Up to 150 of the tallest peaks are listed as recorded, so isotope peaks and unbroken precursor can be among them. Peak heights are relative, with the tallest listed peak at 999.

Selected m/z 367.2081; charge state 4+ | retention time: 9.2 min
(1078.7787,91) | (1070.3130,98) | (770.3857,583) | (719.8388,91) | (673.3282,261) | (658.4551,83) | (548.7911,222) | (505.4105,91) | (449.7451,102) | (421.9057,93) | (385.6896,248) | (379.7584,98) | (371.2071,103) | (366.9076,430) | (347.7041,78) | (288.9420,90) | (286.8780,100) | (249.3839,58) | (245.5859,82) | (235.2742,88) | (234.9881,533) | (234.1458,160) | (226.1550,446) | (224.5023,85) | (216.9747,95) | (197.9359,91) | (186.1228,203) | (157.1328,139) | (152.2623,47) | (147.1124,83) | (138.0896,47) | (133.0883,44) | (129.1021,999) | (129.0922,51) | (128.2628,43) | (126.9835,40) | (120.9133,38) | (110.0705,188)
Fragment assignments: imm. H = 110.0705, y1-H2O = 129.1021, y1 = 147.1124, a2 = 157.1328, y2 = 234.1458, y3 = 371.2071, y7²⁺ = 385.6896, y8²⁺ = 449.7451, y10²⁺ = 548.7911, y6 = 673.3282, y7 = 770.3857
Hits:
  LAGKTPKPSSQHSK [0.99]
Modifications: none; Molecular formula: C63H108N20O20; Calculated mass: 1464.8049 Da; Precursor error: -1.1 ppm; Share of listed intensity explained: 48%; Stretches of unproven order: L1-K4, T5-P6, S9-Q11

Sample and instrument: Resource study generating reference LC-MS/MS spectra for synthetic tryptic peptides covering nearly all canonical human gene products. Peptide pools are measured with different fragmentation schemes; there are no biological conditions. Sample conditions: run type: standard. Fragmentation technique: HCD. Sample: chemically synthesised peptides.